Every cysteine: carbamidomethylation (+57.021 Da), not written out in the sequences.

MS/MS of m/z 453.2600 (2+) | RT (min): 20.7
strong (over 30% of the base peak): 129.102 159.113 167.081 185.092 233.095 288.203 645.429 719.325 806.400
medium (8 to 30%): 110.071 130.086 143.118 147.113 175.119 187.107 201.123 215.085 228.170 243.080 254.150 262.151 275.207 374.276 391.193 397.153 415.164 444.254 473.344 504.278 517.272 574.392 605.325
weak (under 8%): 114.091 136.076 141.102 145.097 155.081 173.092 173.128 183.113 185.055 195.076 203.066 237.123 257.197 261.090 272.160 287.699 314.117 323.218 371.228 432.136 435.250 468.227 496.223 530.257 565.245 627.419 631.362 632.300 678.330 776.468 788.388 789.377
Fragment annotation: y1-H2O 129.102, y6 645.429, a2 233.095, y2 275.207, y5 574.392, y1 147.113, y3 374.276, y4 473.344, internal ATV-H2O 254.150, y1-NH3 130.086, precursor-H2O^2 444.254, b4-H2O 415.164, b2-H2O 243.080, internal ATV 272.160, b2 261.090, internal ATVV 371.228, b3-H2O 314.117, y6^2 323.218, y2-H2O 257.197, y5^2 287.699, y6-H2O 627.419, y7 776.468
Proposed peptides: {"EMATVVKK": "99%"}
Formula: C39H72N10O12S
Explained intensity: 39%
Bonds covered: 7 of 7
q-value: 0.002
Stretches of unproven order: none

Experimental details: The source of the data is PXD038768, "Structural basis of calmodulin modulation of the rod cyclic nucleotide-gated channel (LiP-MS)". The origin of the sample is Bos taurus. Limited proteolysis coupled to mass spectrometry (LiP-MS) was used to map structural changes in the rod cyclic nucleotide-gated channel when it binds calmodulin, directly in native bovine rod outer segment membranes. Membrane suspensions were incubated with increasing amounts of calmodulin (0-3 ug) and briefly digested with proteinase K (LiP), or mock-treated with water as trypsin-only controls, in quadruplicates. Experimental condition: material: rod outer segment membranes. Protein digestion was performed with trypsin. The peptide ions were fragmented by HCD; the mass spectrometer was Orbitrap Exploris 480.